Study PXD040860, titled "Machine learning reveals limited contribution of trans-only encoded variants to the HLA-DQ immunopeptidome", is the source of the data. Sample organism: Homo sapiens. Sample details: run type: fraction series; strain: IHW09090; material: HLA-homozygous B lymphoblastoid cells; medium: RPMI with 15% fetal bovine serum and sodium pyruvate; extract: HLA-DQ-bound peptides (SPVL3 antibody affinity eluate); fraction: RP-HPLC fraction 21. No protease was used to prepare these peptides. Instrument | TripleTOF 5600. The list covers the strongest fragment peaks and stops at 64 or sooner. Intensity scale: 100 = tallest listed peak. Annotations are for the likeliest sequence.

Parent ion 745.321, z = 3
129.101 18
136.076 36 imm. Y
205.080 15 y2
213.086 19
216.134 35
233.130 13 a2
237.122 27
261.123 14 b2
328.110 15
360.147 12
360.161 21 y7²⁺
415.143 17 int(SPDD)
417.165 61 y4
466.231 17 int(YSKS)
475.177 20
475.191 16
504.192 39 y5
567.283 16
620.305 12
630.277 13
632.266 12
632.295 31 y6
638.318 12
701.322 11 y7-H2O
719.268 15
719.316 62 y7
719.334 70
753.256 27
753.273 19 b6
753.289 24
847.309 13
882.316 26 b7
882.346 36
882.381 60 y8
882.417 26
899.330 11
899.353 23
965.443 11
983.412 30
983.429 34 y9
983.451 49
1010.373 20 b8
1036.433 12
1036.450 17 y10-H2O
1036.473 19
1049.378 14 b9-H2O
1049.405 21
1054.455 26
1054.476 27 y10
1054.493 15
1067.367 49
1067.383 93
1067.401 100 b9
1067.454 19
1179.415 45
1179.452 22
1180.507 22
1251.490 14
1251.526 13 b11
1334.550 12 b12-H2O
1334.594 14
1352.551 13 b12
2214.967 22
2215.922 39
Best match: YPFDDDEQGLATYSKSPDDA (secure, 99%)
Modified residues: none | Formula: C97H136N22O39 | Explained intensity: 41% | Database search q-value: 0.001 | From protein: Carboxypeptidase D (CPD, O75976) | Residues: 679-698